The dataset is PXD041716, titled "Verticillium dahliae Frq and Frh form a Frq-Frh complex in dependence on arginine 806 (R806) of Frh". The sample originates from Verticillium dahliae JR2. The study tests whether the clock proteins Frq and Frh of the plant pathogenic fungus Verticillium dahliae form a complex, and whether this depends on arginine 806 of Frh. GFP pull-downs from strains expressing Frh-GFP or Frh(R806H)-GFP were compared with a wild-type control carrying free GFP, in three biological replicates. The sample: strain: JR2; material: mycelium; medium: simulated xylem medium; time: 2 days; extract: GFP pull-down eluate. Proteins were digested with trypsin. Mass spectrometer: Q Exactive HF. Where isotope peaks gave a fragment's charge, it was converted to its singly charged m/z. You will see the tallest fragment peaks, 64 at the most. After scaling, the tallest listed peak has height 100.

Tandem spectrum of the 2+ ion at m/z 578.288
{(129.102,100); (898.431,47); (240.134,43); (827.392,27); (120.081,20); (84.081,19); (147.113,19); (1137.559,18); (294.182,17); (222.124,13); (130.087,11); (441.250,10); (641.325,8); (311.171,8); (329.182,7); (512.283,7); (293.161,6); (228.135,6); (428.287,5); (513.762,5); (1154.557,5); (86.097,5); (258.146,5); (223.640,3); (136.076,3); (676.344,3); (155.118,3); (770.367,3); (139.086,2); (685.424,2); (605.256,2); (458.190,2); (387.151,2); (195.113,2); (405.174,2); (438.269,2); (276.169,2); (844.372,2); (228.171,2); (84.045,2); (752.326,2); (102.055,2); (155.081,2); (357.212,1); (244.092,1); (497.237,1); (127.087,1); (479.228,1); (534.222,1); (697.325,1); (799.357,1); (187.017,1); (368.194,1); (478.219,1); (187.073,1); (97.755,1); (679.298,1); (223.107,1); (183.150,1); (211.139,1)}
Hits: {"EKAGEEAFFK": "confident"}
Modifications: none
Intensity explained: 78%
Backbone bonds with an ion: 9 of 9
Interpreted peaks: immonium E-H2O (84.045), immonium K-NH3 (84.081), a1 (102.055), immonium F (120.081), y1-H2O (129.102), y1-NH3 (130.087), y1 (147.113), int(GE) (187.073), b2-H2O (240.134), b2 (258.146), y2-H2O (276.169), y2 (294.182), b3-H2O (311.171), b3 (329.182), b4-H2O (368.194), int(AGEE) (387.151), y3 (441.250), b5-H2O (497.237), y4 (512.283), y9^2+ (513.762), y5 (641.325), b7-H2O (697.325), y6 (770.367), y7 (827.392), b8-H2O (844.372), y8 (898.431)